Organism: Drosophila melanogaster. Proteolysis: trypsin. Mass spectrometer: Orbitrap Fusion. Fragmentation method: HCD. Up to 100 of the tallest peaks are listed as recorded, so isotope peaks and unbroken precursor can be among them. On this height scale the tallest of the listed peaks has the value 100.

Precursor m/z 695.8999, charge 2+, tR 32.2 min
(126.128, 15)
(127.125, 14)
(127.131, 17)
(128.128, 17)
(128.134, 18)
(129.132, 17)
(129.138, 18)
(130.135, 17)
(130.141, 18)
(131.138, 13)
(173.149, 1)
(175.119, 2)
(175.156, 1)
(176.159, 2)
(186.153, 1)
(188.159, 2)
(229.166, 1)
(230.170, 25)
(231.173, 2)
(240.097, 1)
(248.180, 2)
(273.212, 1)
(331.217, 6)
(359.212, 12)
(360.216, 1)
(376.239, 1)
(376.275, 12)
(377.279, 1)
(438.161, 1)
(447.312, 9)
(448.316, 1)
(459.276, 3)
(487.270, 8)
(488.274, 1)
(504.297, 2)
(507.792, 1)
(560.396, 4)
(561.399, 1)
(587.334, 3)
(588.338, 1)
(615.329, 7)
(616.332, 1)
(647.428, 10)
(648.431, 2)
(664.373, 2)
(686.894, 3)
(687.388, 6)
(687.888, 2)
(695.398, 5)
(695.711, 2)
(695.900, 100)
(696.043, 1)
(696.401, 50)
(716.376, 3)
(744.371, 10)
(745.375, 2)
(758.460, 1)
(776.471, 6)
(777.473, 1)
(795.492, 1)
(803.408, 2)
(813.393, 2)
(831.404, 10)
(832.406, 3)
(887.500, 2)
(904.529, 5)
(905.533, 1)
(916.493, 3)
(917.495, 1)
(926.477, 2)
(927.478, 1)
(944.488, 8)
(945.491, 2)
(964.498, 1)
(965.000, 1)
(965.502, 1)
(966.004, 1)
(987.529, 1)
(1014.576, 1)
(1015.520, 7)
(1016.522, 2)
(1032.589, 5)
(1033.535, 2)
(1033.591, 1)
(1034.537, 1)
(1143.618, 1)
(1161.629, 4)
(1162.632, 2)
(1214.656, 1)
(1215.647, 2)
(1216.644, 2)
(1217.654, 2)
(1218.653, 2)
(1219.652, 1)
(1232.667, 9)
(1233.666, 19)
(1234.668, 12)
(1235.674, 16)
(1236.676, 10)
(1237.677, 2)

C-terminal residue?
Residue: lysine (K).

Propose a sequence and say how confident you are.
  [TMT6plex]-EQQESLAK[TMT6plex], near certain, 99%

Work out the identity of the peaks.
126.128: tag reporter, 127.125: tag reporter, 127.131: tag reporter, 128.128: tag reporter, 128.134: tag reporter, 129.132: tag reporter, 129.138: tag reporter, 130.135: tag reporter, 130.141: tag reporter, 131.138: tag reporter, 230.170: tag ion, 231.173: tag ion iso1, 331.217: a1, 359.212: b1, 360.216: b1 iso1, 376.275: y1, 377.279: y1 iso1, 447.312: y2, 448.316: y2 iso1, 459.276: a2, 487.270: b2, 488.274: b2 iso1, 507.792: y7-H2O(2+), 560.396: y3, 561.399: y3 iso1, 587.334: a3, 588.338: a3 iso1, 615.329: b3, 616.332: b3 iso1, 647.428: y4, 648.431: y4 iso1, 686.894: prec-H2O(2+), 687.388: prec-NH3(2+), 687.888: prec-NH3(2+) iso1, 695.900: prec(2+), 696.401: prec(2+) iso1, 716.376: a4, 744.371: b4, 745.375: b4 iso1, 758.460: y5-H2O, 776.471: y5, 777.473: y5 iso1, 803.408: a5, 813.393: b5-H2O, 831.404: b5, 832.406: b5 iso1, 887.500: y6-NH3, 904.529: y6, 905.533: y6 iso1, 916.493: a6, 917.495: a6 iso1, 926.477: b6-H2O, 927.478: b6-H2O iso1, 944.488: b6, 945.491: b6 iso1, 987.529: a7, 1014.576: y7-H2O, 1015.520: b7, 1016.522: b7 iso1, 1032.589: y7, 1033.591: y7 iso1

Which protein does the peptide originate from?
Uncharacterized protein, isoform D (Dmel\CG10874, M9PB06), residues 258 to 265 (not unique: other genes encoding it, 2).

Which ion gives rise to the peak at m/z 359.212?
The peak at m/z 359.212 is assigned to b1, which represents the first residue (E), charge 1+.

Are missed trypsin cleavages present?
Missed cleavages: none.